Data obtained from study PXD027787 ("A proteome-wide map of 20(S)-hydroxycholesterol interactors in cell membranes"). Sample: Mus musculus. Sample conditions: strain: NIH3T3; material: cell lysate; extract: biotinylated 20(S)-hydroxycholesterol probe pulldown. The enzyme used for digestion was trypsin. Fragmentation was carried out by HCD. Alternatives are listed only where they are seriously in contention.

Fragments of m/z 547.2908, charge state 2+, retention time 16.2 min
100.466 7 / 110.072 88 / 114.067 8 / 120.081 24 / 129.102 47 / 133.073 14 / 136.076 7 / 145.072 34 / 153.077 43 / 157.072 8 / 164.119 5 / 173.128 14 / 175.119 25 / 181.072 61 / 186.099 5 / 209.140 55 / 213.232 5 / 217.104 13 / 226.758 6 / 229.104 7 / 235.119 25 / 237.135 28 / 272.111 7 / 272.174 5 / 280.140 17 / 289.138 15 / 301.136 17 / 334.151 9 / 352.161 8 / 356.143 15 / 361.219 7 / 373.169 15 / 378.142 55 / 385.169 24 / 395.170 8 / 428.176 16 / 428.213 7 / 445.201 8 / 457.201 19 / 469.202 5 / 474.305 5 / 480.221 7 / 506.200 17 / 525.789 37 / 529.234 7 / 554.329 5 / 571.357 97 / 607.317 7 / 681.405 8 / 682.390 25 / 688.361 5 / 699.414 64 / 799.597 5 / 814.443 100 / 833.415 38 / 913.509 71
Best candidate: [Carbamyl]-HVDQPLSVR (0.90)
Mods: carbamylation on the N-terminus | Molecular formula: C46H76N16O15 | Theoretical neutral mass: 1092.5676 Da | Share of listed intensity explained: 50% | Backbone bonds with an ion: 7 of 8 | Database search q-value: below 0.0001 | Source protein: Platelet-derived growth factor receptor beta (Pdgfrb, P05622) | Organism: Mus musculus
Ions assigned:
ion	m/z
imm(H)	110.07
a1	153.08
y1	175.12
b1	181.07
b2	280.14
y3	361.22
b3	395.17
y4	474.31
b4-17	506.20
y5-17	554.33
y5	571.36
y6-18	681.41
y6-17	682.39
y6	699.41
y7	814.44
y8	913.51